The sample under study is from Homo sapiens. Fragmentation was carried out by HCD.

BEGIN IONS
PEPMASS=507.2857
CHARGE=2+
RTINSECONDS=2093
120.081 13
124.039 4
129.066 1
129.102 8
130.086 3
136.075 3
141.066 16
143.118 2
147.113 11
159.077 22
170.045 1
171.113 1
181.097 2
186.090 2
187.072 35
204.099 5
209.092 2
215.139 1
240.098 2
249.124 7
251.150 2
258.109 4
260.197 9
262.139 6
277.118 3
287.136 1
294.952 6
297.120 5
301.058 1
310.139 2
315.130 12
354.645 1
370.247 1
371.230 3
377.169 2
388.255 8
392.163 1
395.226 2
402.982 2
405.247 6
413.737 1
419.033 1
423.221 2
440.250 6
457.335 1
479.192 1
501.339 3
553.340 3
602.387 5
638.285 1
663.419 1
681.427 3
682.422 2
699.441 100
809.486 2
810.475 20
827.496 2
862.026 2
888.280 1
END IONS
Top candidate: GEQPTLQLK, high
Modifications: none
Chemical formula: C44H76N12O15
Error: +1.5 ppm
Bonds covered: 7 of 8
Taxon: Homo sapiens
Neutral mass: 1012.557 Da
Residues the ladder does not order: G1-E2
Peak identities:
ion	m/z
y1	147.11
y2	260.20
y3	388.26
y4	501.34
y5	602.39
y6	699.44
y7	827.50
b2	187.07
b3	315.13
y1-H2O	129.10
y1-NH3	130.09
y3-H2O	370.25
y3-NH3	371.23
y6-H2O	681.43
y7-H2O	809.49
y7-NH3	810.48
y7-H2O²⁺	405.25
b3-H2O	297.12
a2	159.08
a3	287.14
internal TL	215.14
internal EQ-H2O	240.10
internal EQ	258.11
internal QPTL	440.25